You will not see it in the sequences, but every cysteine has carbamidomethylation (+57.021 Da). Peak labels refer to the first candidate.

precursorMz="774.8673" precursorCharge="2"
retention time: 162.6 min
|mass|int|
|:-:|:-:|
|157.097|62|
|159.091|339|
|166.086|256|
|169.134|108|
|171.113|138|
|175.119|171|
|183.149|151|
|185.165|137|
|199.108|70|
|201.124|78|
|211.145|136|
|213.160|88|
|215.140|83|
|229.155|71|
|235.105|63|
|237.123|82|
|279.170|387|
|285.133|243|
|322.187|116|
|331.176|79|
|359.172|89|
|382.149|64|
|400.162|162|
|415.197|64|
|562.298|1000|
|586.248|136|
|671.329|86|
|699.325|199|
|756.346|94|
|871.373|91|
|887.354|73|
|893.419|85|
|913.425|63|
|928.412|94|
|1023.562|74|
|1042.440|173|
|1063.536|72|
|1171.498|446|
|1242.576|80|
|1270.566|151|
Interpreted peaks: 166.086 y1, 279.170 y2, 285.133 b2, 400.162 b3, 586.248 b4, 699.325 b5, 756.346 b6, 871.373 b7, 1171.498 b10, 1270.566 b11, 382.149 b3-H2O, 671.329 a5, 1242.576 a11, 157.097 GV internal, 171.113 LG internal, 185.165 VL-CO internal, 213.160 VL internal, 415.197 DWL internal, 159.091 imm(W)
Ranked matches:
#1 FHDWLGDGWGVLF - 99%
Mods: none; Explained intensity: 52%; Species: Cupriavidus metallidurans; Measured neutral mass: 1547.720 Da; Residues whose order the peaks leave open: F1-H2, G8-G10

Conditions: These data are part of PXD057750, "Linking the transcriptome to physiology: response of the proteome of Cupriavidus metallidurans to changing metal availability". Species: Cupriavidus metallidurans CH34. Sample conditions: medium: Tris-buffered mineral salt medium with sodium gluconate. Digestion enzyme: trypsin. MS2 spectra: HCD, acquired on Orbitrap Exploris 480.